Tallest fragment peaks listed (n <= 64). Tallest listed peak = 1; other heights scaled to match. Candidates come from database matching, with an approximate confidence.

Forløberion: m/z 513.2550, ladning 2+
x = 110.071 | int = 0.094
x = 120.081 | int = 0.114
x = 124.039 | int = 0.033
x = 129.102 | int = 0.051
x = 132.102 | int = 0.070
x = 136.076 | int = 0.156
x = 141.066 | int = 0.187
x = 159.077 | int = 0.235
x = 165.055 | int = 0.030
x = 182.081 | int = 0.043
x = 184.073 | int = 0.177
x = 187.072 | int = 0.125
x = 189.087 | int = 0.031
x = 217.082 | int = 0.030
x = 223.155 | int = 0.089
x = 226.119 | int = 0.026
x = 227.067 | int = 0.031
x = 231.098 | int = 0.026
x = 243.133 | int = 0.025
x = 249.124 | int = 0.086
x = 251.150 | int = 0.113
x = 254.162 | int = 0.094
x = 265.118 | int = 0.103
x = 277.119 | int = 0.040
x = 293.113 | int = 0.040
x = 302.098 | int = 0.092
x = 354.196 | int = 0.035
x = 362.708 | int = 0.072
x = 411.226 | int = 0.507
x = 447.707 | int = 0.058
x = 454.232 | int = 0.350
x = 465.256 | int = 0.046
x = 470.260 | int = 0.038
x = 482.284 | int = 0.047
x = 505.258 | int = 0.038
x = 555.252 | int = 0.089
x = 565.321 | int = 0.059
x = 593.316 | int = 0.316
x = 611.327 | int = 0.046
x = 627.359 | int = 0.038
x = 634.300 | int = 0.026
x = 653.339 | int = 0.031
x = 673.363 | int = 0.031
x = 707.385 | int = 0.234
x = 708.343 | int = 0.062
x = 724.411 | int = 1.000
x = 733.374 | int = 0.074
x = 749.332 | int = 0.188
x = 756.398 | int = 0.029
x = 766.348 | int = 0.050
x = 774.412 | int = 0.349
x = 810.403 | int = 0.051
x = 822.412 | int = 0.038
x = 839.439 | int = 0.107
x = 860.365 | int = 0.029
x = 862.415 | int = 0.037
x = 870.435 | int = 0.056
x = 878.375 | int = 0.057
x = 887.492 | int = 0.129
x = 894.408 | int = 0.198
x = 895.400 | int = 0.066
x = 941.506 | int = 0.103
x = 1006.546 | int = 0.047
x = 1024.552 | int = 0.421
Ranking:
* GEDPRPGGQI | 99%
Formula: C42H68N14O16
Mass error: +1.6 ppm
Protein: Fanconi anemia core complex-associated protein 100 (FAAP100, Q0VG06)
Protein's organism: Homo sapiens
Measured neutral mass: 1024.495 Da
Order not shown by the fragments: G1-E2, P6-G8
Interpreted peaks: {"132.102": "y1", "627.359": "y6", "724.411": "y7", "362.708": "y7 2+", "839.439": "y8", "187.072": "b2", "302.098": "b3", "555.252": "b5", "766.348": "b8", "894.408": "b9", "447.707": "b9 2+", "243.133": "y2-NH3", "454.232": "y5-NH3", "707.385": "y7-NH3", "354.196": "y7-NH3 2+", "822.412": "y8-NH3", "634.300": "b6-H2O", "159.077": "a2", "254.162": "int. PR", "465.256": "int. PRPGG", "593.316": "int. PRPGGQ"}

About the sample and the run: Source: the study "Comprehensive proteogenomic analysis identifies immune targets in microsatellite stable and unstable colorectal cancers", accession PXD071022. Sample from Homo sapiens. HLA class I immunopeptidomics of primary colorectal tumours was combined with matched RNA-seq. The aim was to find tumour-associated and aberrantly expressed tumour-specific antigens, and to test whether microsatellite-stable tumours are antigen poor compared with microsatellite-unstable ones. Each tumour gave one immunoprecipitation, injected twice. The sample: material: primary tumor tissue (large intestine); clinical group: mucinous adenocarcinoma; extract: HLA class I peptides (W6/32 immunoprecipitation). Sample preparation did not include digestion with a protease. Acquisition instrument: Orbitrap Ascend.